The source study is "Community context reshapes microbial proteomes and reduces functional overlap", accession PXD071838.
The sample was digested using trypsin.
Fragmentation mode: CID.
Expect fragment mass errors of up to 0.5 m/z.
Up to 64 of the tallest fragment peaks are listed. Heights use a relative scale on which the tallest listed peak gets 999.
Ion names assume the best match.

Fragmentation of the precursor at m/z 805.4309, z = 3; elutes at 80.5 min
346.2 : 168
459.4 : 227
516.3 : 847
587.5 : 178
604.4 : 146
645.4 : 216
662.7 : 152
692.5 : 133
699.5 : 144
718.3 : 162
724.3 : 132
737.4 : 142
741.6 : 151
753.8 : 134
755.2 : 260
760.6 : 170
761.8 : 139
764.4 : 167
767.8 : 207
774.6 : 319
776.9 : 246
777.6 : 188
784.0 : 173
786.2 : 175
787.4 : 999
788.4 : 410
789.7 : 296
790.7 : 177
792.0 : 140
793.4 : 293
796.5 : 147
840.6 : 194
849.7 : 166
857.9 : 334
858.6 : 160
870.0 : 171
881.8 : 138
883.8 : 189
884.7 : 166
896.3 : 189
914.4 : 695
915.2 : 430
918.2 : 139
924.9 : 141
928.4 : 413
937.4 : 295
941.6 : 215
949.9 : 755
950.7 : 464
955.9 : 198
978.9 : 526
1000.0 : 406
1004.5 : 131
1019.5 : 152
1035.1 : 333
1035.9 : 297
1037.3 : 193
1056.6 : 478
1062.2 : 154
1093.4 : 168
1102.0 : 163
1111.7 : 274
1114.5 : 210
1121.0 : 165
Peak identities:
y3 346.2
y4 459.4
y5 516.3
y6 587.5
y21++ 1037.3
y22++ 1102.0
b12 1111.7
b14++ 662.7
b17++ 857.9
b18++ 914.4
b19++ 949.9
b20++ 978.9
b21++ 1035.1
b23++ 1121.0
y19++ or b10-H2O 937.4
Possible identities:
- LVESLGGEVAGVLVMMELAGLNGR [0.90]
Mods: none; Formula: C104H180N28O33S2; Calculated mass: 2413.2709 Da; Precursor mass error: -0.0 ppm; Bond coverage: 10 of 23; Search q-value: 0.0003; Source protein: Adenine phosphoribosyltransferase (apt, A0A1M5YV89); Position in protein: 134-157; Taxon: Butyrivibrio fibrisolvens; Observed mass: 2413.271 Da